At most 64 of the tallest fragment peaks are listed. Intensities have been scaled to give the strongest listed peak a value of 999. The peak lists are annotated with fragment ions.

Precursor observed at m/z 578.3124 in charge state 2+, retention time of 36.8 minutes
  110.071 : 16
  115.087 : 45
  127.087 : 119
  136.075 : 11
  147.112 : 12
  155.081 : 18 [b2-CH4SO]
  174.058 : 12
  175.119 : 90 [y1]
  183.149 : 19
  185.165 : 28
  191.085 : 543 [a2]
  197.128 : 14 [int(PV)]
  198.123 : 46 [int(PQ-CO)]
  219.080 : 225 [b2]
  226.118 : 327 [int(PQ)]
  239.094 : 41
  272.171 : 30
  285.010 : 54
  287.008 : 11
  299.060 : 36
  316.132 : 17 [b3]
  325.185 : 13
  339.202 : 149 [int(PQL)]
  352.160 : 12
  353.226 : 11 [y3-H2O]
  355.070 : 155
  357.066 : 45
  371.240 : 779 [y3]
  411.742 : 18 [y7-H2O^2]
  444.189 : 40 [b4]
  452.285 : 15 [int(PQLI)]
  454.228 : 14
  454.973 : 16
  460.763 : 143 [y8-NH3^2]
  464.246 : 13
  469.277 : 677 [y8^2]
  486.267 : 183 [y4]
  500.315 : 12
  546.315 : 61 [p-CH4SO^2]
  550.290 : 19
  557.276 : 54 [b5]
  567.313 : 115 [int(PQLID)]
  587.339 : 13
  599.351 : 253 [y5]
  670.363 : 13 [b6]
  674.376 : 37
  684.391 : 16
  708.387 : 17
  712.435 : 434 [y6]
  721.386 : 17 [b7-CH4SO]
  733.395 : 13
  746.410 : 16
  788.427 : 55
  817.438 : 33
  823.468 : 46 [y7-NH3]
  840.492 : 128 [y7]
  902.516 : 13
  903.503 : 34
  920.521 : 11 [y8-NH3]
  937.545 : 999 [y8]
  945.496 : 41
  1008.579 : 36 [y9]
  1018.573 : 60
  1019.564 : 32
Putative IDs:
1. M(ox)APQLIDPVR | 0.99
Mods: oxidation on M1; Mass error: -1.3 ppm; Intensity explained: 83%; Taxon: Homo sapiens; Order taken from the database: P8-V9

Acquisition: Organism: Homo sapiens. Protease: trypsin. The peptide ions were fragmented by HCD.